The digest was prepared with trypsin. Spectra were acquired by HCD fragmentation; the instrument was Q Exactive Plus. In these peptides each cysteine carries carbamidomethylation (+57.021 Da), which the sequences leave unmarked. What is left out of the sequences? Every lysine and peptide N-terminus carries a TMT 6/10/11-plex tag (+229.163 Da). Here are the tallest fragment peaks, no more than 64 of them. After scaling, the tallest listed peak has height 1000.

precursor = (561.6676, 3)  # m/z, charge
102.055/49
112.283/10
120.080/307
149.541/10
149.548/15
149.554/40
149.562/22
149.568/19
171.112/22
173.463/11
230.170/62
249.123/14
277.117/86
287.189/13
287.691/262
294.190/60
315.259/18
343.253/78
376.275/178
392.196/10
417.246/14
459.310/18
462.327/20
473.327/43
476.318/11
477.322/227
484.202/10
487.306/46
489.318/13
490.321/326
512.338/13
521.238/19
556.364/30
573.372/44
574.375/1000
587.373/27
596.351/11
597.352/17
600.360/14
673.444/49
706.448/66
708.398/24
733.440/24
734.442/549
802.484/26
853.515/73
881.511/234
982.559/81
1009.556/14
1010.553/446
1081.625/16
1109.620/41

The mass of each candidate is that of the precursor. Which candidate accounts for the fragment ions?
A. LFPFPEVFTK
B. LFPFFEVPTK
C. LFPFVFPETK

Choice B (LFPFFEVPTK).

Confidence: 0.99
Assigned peaks:
| m/z | ion |
|---|---|
| 376.275 | y1 |
| 477.322 | y2 |
| 574.375 | y3 |
| 287.691 | y3++ |
| 673.444 | y4 |
| 802.484 | y5 |
| 343.253 | b1 |
| 490.321 | b2 |
| 587.373 | b3 |
| 734.442 | b4 |
| 881.511 | b5 |
| 1010.553 | b6 |
| 1109.620 | b7 |
| 459.310 | y2-H2O |
| 556.364 | y3-H2O |
| 315.259 | a1 |
| 462.327 | a2 |
| 706.448 | a4 |
| 853.515 | a5 |
| 982.559 | a6 |
| 1081.625 | a7 |
| 249.123 | int FE-CO |
| 277.117 | int FE |
| 392.196 | int FPF |
| 521.238 | int PFFE |
| 102.055 | imm E |
| 120.080 | imm F |
| 230.170 | whole tag |